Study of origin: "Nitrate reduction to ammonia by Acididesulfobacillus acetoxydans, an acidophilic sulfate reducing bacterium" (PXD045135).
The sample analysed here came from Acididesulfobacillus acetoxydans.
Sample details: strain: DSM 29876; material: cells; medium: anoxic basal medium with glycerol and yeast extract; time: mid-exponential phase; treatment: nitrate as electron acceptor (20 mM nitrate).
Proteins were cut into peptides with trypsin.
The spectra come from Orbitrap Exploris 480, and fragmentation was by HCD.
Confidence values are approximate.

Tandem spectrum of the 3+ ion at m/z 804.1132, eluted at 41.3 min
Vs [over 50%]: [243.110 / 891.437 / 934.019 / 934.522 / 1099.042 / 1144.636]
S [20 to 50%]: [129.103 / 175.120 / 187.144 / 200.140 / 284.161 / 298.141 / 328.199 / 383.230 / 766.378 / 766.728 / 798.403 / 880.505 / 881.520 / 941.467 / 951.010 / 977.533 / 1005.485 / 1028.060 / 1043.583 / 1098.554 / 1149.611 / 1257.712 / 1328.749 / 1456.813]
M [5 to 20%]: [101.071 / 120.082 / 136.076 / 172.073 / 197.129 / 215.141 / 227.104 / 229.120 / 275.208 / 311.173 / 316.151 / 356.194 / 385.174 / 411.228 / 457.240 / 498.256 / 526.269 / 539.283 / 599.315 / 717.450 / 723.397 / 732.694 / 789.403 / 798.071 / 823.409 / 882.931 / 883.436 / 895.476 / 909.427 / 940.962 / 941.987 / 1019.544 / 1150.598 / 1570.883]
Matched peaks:
* 101.071 = a2
* 129.103 = y1-18
* 136.076 = Imm-Y
* 243.110 = b3
* 275.208 = y2
* 298.141 = internal PEA
* 328.199 = a4
* 356.194 = b4
* 385.174 = internal SPEA
* 411.228 = internal PEAI
* 457.240 = b5
* 526.269 = b6-18
* 539.283 = internal PEAIQ
* 717.450 = y6
* 723.397 = y19(3+)
* 823.409 = b9-18
* 880.505 = y7
* 934.019 = y16(2+)
* 934.522 = y16(2+) M+1
* 977.533 = y17(2+)
* 1019.544 = y18-17(2+)
* 1028.060 = y18(2+)
* 1043.583 = y8
* 1144.636 = y9
* 1257.712 = y10
* 1328.749 = y11
* 1456.813 = y12
Shortlist:
  AGNLTSPEAIQALTYYTDILKK, 90%
PTMs: none
Molecular formula: C109H176N26O35
Intensity explained: 52%
Backbone bonds with an ion: 12 of 21
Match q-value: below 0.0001
Order taken from the database: A1-N3, P7-I10, T17-L20